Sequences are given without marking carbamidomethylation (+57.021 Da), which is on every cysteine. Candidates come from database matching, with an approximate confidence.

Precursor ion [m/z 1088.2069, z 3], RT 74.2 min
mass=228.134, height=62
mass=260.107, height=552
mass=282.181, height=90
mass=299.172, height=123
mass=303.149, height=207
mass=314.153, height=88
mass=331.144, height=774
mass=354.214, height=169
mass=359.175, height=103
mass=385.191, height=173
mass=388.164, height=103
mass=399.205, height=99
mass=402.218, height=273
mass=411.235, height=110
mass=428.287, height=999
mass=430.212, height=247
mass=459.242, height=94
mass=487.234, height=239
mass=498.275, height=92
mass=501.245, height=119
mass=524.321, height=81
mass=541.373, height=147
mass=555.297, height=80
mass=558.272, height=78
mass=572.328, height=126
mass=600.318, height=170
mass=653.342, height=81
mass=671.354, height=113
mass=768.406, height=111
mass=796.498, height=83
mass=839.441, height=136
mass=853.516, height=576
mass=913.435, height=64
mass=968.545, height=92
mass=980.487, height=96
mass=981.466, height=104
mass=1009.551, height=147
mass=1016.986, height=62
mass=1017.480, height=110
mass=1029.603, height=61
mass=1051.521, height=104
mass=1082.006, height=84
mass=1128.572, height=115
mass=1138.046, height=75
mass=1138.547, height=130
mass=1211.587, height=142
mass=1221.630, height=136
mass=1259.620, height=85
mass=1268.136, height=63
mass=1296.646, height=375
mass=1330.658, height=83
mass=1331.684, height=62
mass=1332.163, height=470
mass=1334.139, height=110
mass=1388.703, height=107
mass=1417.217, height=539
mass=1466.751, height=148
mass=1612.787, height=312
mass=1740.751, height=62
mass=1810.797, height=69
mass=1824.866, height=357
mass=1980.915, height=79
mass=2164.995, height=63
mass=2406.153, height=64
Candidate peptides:
1. AGMAVGIAGLFLEAHPDPANAMCDGPSALPLAK: 99%
Backbone bonds with an ion: 22 of 32 | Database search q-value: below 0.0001 | Taxon: Photorhabdus laumondii | Measured neutral mass: 3261.599 Da | Order not fixed by the main ion series: A1-M3, L12-E13, P18-N20, P26-A28, P30-K33
Identified fragments:
  428.287 y4+
  541.373 y5+ +L
  796.498 y8+ +PSA
  853.516 y9+ +G
  968.545 y10+ +D
  1128.572 y11+ +C
  1259.620 y12+ +M
  1330.658 y13+ +A
  1612.787 y16+ +PAN
  1824.866 y18+ +PD
  981.466 y19++ +H
  1016.986 y20++ +A
  1138.046 y22++ +LE
  1211.587 y23++ +F
  1268.136 y24++ +L
  1296.646 y25++ +G
  1332.163 y26++ +A
  1388.703 y27++ +I
  1417.217 y28++ +G
  260.107 b3+ +AGM
  331.144 b4+ +A
  430.212 b5+ +V
  487.234 b6+ +G
  600.318 b7+ +I
  671.354 b8+ +A
  768.406 b16++
  653.342 b8-H2O+
  303.149 a4+
  402.218 a5+
  459.242 a6+
  572.328 a7+
  228.134 internal AVG
  282.181 internal ALP
  299.172 internal GIAG
  359.175 internal GMAV
  388.164 internal ANAM
  1017.480 y20++ iso1
  1138.547 y22++ iso1
  1331.684 y13+ iso1

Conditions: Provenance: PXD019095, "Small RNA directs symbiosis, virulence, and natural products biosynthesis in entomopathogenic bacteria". Material from Photorhabdus laumondii was analysed. The protease here was trypsin. The peptides were measured on Q Exactive.